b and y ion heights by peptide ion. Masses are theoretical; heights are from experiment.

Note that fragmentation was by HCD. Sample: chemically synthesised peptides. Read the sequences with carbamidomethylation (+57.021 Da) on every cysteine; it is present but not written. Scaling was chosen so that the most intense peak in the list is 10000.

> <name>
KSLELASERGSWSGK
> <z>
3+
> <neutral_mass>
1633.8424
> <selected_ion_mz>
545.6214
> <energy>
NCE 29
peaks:
147.113; 300 (y1)
204.134; 400 (y2)
216.134; 200 (b2)
291.166; 300 (y3)
477.246; 100 (y4)
497.241; 100 (y9(2+))
532.760; 600 (y10(2+))
571.345; 100 (b5)
589.302; 1300 (y11(2+))
621.299; 200 (y6)
653.823; 1801 (y12(2+))
672.849; 100 (b12(2+))
710.365; 3000 (y13(2+))
716.365; 300 (b13(2+))
744.876; 1200 (b14(2+))
753.881; 10000 (y14(2+))
993.475; 300 (y9)
1064.512; 400 (y10)
1177.596; 200 (y11)
1306.639; 100 (y12)

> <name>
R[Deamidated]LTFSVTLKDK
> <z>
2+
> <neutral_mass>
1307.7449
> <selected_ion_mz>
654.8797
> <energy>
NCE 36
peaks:
147.113; 1400 (y1)
262.140; 3999 (y2)
271.176; 1300 (b2)
372.224; 2000 (b3)
390.235; 5098 (y3)
395.737; 300 (y7(2+))
460.266; 300 (b8(2+))
469.271; 1300 (y8(2+))
503.319; 3000 (y4)
519.795; 1801 (y9(2+))
576.337; 700 (y10(2+))
604.366; 6001 (y5)
703.435; 3201 (y6)
790.467; 10000 (y7)
919.525; 500 (b8)
937.535; 5898 (y8)
1038.583; 7402 (y9)
1151.667; 900 (y10)

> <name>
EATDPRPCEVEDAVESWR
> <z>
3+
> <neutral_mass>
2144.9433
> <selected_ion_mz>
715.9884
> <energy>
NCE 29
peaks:
175.119; 200 (y1)
201.087; 900 (b2)
338.674; 400 (y5(2+))
361.198; 400 (y2)
417.162; 300 (b4)
448.230; 1400 (y3)
577.273; 3701 (y4)
670.315; 100 (b6)
676.341; 2700 (y5)
700.293; 300 (b12(2+))
738.825; 100 (y12(2+))
747.378; 1600 (y6)
816.875; 100 (y13(2+))
862.405; 3101 (y7)
865.402; 10000 (y14(2+))
922.915; 100 (y15(2+))
973.439; 1200 (y16(2+))
991.448; 2500 (y8)
1008.958; 200 (y17(2+))
1056.442; 400 (b9)
1090.516; 400 (y9)
1155.510; 200 (b10)

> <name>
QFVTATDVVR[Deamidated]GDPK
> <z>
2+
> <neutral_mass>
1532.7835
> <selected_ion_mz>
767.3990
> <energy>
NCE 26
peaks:
147.113; 200 (y1)
244.166; 10000 (y2)
276.134; 6602 (b2)
359.193; 500 (y3)
375.203; 5698 (b3)
416.214; 3401 (y4)
476.250; 900 (b4)
494.259; 300 (y9(2+))
529.777; 100 (y10(2+))
547.287; 900 (b5)
573.299; 1801 (y5)
580.301; 800 (y11(2+))
629.836; 300 (y12(2+))
648.335; 400 (b6)
672.367; 1801 (y6)
763.362; 300 (b7)
771.436; 1400 (y7)
862.430; 600 (b8)
886.463; 2900 (y8)
961.499; 500 (b9)
987.511; 6802 (y9)
1058.548; 4399 (y10)
1159.595; 7798 (y11)
1258.664; 4399 (y12)
1290.632; 600 (b12)
1405.732; 200 (y13)

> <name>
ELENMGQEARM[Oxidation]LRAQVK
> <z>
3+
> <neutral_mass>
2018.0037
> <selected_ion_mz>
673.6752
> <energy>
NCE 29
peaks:
147.113; 700 (y1)
243.134; 2000 (b2)
372.177; 400 (b3)
486.219; 400 (b4)
544.821; 800 (y9(2+))
609.343; 800 (y10(2+))
617.260; 200 (b5)
701.883; 7900 (y12(2+))
767.403; 3301 (y13(2+))
824.424; 6401 (y14(2+))
887.422; 100 (b15(2+))
888.946; 10000 (y15(2+))
936.956; 1000 (b16(2+))
945.488; 400 (y16(2+))

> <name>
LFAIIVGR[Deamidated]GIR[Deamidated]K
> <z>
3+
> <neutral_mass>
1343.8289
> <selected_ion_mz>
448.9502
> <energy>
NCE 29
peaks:
147.113; 2300 (y1)
261.160; 4700 (b2)
304.198; 800 (y2)
332.197; 10000 (b3)
417.282; 3501 (y3)
445.281; 9199 (b4)
474.303; 6401 (y4)
558.365; 3101 (b5)
688.410; 2600 (y6)
787.478; 1100 (y7)

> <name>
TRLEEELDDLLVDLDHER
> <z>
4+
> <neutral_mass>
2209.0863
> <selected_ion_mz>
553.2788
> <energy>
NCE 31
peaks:
258.156; 500 (b2)
379.688; 800 (b6(2+))
441.220; 1400 (y3)
442.217; 3701 (y7(2+))
498.759; 4399 (y8(2+))
500.283; 2300 (b4)
555.301; 1400 (y9(2+))
556.247; 700 (y4)
612.815; 2200 (y10(2+))
629.325; 3999 (b5)
669.331; 2000 (y5)
670.328; 4399 (y11(2+))
726.870; 800 (y12(2+))
758.368; 10000 (b6)
784.358; 6499 (y6)
871.452; 500 (b7)
883.427; 6099 (y7)
885.444; 600 (b15(2+))
996.511; 1700 (y8)
1101.506; 1801 (b9)

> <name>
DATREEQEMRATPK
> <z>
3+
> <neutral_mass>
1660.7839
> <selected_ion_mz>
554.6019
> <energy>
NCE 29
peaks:
147.113; 200 (y1)
187.071; 400 (b2)
244.166; 1500 (y2)
352.200; 1899 (y6(2+))
480.750; 600 (y8(2+))
545.271; 400 (y9(2+))
572.352; 100 (y5)
573.263; 200 (b5)
609.793; 200 (y10(2+))
623.778; 300 (b10(2+))
659.296; 700 (b11(2+))
702.305; 700 (b6)
703.392; 300 (y6)
709.820; 10000 (b12(2+))
738.367; 600 (y12(2+))
758.346; 400 (b13(2+))
830.364; 300 (b7)
832.435; 200 (y7)
959.406; 1100 (b8)

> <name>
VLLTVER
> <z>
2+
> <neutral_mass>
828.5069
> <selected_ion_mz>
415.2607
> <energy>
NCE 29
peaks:
175.119; 1000 (y1)
213.160; 2500 (b2)
304.162; 200 (y2)
403.230; 800 (y3)
504.278; 3899 (y4)
617.362; 10000 (y5)
730.446; 1899 (y6)

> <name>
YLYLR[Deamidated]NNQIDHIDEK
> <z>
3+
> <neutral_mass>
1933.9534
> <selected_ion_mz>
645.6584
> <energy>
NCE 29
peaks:
147.113; 1100 (y1)
276.155; 4399 (y2)
277.155; 10000 (b2)
321.166; 100 (y5(2+))
378.680; 100 (y6(2+))
391.182; 1600 (y3)
440.218; 2500 (b3)
499.251; 300 (y8(2+))
504.266; 900 (y4)
553.302; 100 (b4)
556.273; 400 (y9(2+))
613.294; 2900 (y10(2+))
641.325; 1600 (y5)
691.837; 2100 (y11(2+))
748.379; 2000 (y12(2+))
756.352; 2600 (y6)
829.910; 4399 (y13(2+))
830.410; 5698 (b13(2+))
869.436; 1500 (y7)
886.452; 600 (y14(2+))
997.495; 400 (y8)
1111.538; 600 (y9)
1225.581; 2400 (y10)

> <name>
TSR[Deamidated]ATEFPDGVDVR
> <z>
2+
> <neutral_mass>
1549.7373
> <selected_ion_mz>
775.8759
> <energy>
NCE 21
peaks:
175.119; 600 (y1)
189.087; 400 (b2)
274.187; 1400 (y2)
346.172; 1801 (b3)
389.214; 1600 (y3)
417.209; 2500 (b4)
488.283; 100 (y4)
518.257; 900 (b5)
545.304; 700 (y5)
647.299; 2000 (b6)
660.331; 400 (y6)
681.836; 2700 (y12(2+))
725.352; 300 (y13(2+))
757.384; 10000 (y7)
794.368; 2600 (b7)
904.452; 5698 (y8)
1006.448; 200 (b9)
1033.495; 2100 (y9)
1134.543; 3101 (y10)
1162.537; 600 (b11)
1205.580; 2500 (y11)
1277.564; 400 (b12)
1376.633; 100 (b13)

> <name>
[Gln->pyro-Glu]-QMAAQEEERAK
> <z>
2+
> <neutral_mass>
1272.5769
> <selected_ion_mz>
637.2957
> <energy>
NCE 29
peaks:
147.113; 2500 (y1)
218.150; 1200 (y2)
314.117; 10000 (b3)
374.251; 2500 (y3)
385.154; 5000 (b4)
445.222; 1801 (y7(2+))
480.741; 3301 (y8(2+))
503.294; 2500 (y4)
516.259; 3601 (y9(2+))
632.336; 3601 (y5)
642.255; 1100 (b6)
761.379; 7002 (y6)
889.437; 5400 (y7)
960.474; 1300 (y8)
1031.512; 1000 (y9)

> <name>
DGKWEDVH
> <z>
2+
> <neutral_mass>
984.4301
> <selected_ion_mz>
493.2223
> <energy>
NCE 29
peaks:
156.077; 10000 (y1)
255.145; 8799 (y2)
301.151; 1100 (b3)
370.172; 1300 (y3)
407.198; 2400 (y6(2+))
435.709; 4099 (y7(2+))
487.230; 1100 (b4)
499.215; 1899 (y4)
616.273; 1600 (b5)
685.294; 8398 (y5)
731.299; 3899 (b6)
830.368; 1300 (b7)